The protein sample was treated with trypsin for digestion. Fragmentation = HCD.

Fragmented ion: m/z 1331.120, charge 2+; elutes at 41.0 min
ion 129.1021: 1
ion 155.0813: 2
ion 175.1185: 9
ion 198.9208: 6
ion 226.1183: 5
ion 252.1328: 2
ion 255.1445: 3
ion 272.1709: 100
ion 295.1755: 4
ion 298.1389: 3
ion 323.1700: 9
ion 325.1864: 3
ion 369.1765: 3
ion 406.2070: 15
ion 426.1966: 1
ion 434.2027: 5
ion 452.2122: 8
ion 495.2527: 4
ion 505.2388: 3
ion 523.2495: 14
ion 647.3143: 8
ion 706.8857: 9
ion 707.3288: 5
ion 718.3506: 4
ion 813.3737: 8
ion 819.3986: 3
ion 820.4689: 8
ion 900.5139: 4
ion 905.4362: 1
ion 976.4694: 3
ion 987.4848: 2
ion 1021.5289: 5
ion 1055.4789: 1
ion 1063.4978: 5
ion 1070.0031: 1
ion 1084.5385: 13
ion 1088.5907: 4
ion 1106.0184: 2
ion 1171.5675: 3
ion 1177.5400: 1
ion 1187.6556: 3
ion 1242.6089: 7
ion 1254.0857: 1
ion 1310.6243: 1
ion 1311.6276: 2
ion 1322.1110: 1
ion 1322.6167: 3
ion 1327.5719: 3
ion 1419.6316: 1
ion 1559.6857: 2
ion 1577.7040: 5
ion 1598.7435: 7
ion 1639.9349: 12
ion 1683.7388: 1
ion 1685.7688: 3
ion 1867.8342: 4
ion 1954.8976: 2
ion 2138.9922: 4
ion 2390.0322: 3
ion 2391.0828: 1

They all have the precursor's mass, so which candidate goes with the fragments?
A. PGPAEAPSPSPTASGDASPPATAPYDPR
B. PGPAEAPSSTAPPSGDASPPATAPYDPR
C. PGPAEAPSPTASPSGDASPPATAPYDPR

PGPAEAPSPTASPSGDASPPATAPYDPR, option C. Ion matches (b and y): 22 for A, 24 for B and 26 for C.

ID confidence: confident
Annotation:
y1: 175.1185
y2: 272.1709
y5: 647.3143
y6: 718.3506
y7: 819.3986
y9: 987.4848
y10: 1084.5385
y11: 1171.5675
y12: 1242.6089
y16: 1598.7435
y17: 1685.7688
y20: 1954.8976
y22: 2138.9922
y22++: 1070.0031
y26++: 1254.0857
b2: 155.0813
b3: 252.1328
b4: 323.1700
b5: 452.2122
b6: 523.2495
b8: 707.3288
b10: 905.4362
b11: 976.4694
b12: 1063.4978
b16: 1419.6316
b18: 1577.7040
y2-NH3: 255.1445
b5-H2O: 434.2027
b6-H2O: 505.2388
b18-H2O: 1559.6857
a4: 295.1755
a6: 495.2527
p-H2O++: 1322.1110
p-NH3++: 1322.6167
internal-GPA: 226.1183
internal-PAE: 298.1389
internal-PAEA: 369.1765